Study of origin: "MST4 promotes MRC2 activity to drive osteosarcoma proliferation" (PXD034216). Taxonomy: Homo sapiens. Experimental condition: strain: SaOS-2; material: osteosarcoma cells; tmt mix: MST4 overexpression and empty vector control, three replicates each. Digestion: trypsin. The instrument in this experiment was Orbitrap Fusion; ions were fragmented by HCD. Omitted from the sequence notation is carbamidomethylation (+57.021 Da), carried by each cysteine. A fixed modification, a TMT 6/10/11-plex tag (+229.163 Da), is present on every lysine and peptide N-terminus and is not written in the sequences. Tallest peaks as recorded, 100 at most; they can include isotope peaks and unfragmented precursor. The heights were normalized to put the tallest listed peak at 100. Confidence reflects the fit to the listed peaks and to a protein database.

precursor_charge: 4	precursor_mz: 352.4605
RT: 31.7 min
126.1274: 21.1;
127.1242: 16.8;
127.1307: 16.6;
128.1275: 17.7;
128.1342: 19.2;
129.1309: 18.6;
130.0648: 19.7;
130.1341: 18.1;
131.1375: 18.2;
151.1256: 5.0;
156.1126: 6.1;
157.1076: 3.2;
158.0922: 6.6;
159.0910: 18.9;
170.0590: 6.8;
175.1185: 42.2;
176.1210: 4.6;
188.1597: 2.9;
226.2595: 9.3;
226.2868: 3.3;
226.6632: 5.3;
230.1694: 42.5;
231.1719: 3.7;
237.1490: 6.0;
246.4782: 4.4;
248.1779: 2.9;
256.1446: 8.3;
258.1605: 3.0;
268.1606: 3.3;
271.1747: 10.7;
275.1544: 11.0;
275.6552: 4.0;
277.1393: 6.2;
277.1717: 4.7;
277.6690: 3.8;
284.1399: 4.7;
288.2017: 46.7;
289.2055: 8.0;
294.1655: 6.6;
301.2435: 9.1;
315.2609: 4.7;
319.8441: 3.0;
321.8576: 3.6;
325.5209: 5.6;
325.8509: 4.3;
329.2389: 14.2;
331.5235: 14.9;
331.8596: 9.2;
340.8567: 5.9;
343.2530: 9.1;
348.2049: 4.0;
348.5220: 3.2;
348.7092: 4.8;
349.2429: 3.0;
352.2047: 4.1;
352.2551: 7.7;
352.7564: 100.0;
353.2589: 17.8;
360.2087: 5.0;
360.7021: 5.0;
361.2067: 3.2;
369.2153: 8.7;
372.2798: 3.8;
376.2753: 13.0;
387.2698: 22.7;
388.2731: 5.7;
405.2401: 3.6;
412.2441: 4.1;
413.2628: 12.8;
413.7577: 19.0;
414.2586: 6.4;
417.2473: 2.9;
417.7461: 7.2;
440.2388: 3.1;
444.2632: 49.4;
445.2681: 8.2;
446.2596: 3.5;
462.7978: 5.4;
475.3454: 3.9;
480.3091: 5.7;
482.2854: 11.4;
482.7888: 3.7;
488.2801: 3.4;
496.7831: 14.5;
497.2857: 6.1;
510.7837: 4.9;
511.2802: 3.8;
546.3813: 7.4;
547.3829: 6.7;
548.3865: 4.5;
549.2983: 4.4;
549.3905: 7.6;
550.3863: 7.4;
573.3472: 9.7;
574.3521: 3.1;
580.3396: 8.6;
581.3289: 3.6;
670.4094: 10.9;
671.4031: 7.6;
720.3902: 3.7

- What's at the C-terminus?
  Arginine (R).

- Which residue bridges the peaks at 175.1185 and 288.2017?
  The gap amounts to 113.0832; the matching residue is leucine or isoleucine (L/I) at residue mass 113.0841.

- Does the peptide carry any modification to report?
  None to report.

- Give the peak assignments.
  y1 175.12
y2 288.20
y3 387.27
y4 573.35
y5 670.41
y6^2+ 413.76
y7^2+ 482.29
y7^3+ 321.86
y8^3+ 360.21
b1 329.24
b2 444.26
b3 581.33
b4^2+ 369.22
b4^3+ 246.48
b5^2+ 417.75
b6^2+ 510.78
b6^3+ 340.86
y1-H2O 157.11
y1-NH3 158.09
y2-NH3 271.17
y6-NH3^2+ 405.24
b4-NH3 720.39
b4-NH3^2+ 360.70
a1 301.24
prec-NH3^4+ 348.20
int(PW-CO) 256.14
int(PW) 284.14
int(HR) 294.17
int(RPW) 440.24
imm W 159.09
intact tag 230.17
reporter 126.13
reporter 127.12
reporter 127.13
reporter 128.13
reporter 128.13
reporter 129.13
reporter 130.13
reporter 131.14
y1 iso1 176.12
intact tag iso1 231.17
y2 iso1 289.21
b4-NH3^2+ iso1 361.21
y3 iso1 388.27
y6^2+ iso1 414.26
b2 iso1 445.27
y7^2+ iso1 482.79
y4 iso1 574.35

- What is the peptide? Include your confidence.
  VDHRPWVLR
Reliability: confident, 99%

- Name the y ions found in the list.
  y1, y2, y3, y4, y5, y6, y7 and y8.

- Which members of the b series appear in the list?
  b1, b2, b3, b4, b5 and b6.

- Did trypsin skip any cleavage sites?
  No, none.